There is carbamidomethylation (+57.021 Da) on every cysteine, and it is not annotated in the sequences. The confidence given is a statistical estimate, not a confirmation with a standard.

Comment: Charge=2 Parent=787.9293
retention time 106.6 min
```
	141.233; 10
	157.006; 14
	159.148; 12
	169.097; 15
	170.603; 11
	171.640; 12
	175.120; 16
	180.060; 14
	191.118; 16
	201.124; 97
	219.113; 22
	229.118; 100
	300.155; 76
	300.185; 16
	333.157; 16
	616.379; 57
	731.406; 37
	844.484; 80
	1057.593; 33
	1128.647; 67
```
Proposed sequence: DLAFANVLDALASVR, almost certain, 99%
Chemical formula: C70H115N19O22
Theoretical neutral mass: 1573.8464 Da
Mass error: -1.5 ppm
Intensity explained: 86%
Protein match: Retinol dehydrogenase 14 (MMYC01_209895, A0A175VPI2)
Location: 334-348
Precursor neutral mass: 1573.844 Da
Peaks accounted for:
```
	141.233; 10 "none"
	157.006; 14 "none"
	159.148; 12 "none"
	169.097; 15 "none"
	170.603; 11 "none"
	171.640; 12 "none"
	175.120; 16 "y1"
	180.060; 14 "none"
	191.118; 16 "internal AF-CO"
	201.124; 97 "a2"
	219.113; 22 "internal AF"
	229.118; 100 "b2"
	300.155; 76 "b3"
	300.185; 16 "none"
	333.157; 16 "internal FAN"
	616.379; 57 "y6"
	731.406; 37 "y7"
	844.484; 80 "y8"
	1057.593; 33 "y10"
	1128.647; 67 "y11"
```

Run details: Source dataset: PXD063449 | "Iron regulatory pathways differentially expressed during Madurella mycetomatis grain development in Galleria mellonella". Sample: Madurella mycetomatis. Experimental condition: strain: MM55; material: mycelia; treatment: iron limitation; time: 7 days; medium: iron-deplete yeast nitrogen base with glucose and glutamine, pH 6.5; extract: SDS lysate, FASP tryptic digest. The peptides result from digestion with trypsin. Fragment spectra were generated by HCD and measured on Q Exactive.